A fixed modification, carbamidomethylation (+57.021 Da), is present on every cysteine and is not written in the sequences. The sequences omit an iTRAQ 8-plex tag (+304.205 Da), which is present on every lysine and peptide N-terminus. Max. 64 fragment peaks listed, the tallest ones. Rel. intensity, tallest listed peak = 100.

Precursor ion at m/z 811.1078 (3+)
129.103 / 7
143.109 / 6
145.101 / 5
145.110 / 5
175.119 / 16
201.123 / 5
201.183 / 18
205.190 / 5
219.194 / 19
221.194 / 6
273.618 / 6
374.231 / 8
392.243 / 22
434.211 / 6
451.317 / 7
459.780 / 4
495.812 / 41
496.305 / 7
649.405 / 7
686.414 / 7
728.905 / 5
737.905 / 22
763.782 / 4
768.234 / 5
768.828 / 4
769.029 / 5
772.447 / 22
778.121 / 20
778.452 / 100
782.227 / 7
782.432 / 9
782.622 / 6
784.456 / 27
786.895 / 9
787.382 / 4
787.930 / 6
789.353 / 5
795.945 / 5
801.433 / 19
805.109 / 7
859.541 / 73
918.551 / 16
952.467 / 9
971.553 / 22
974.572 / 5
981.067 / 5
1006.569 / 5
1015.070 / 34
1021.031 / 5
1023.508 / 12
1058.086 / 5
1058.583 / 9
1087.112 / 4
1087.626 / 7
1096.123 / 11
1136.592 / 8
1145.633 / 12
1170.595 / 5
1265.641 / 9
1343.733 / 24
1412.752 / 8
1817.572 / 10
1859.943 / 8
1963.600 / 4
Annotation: precursor-H3PO4+++ = 778.452; y7 = 859.541; b4-H3PO4++ = 495.812; b7 = 1343.733; b9-H3PO4++ = 737.905; y15-H3PO4++ = 971.553; b1 = 392.243; y1 = 175.119; y10 = 1145.633; b9++ = 786.895; y13-H3PO4 = 1412.752; b4-H3PO4++ isotope = 496.305; precursor-H2O+++ = 805.109; y5 = 649.405; y8 = 974.572
Possible sequences:
1. SPKS[+79.9663]PTGNDPITIFLR | near certain, 99%
Elemental formula: C92[13C]14H176N27[15N]2O33P
Theoretical neutral mass: 2430.3133 Da
Mass error: -4.8 ppm
Matched intensity: 46%
Measured neutral mass: 2430.302 Da
Order taken from the database: P2-T6, P10-I11, T12-L15

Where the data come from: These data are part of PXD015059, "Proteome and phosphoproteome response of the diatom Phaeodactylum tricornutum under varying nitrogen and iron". The sample material stems from Phaeodactylum tricornutum. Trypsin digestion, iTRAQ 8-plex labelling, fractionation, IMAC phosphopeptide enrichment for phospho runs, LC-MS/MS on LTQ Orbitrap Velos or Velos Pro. Experimental condition: material: cells; fraction: fraction 2. Note that the instrument was LTQ Orbitrap Velos.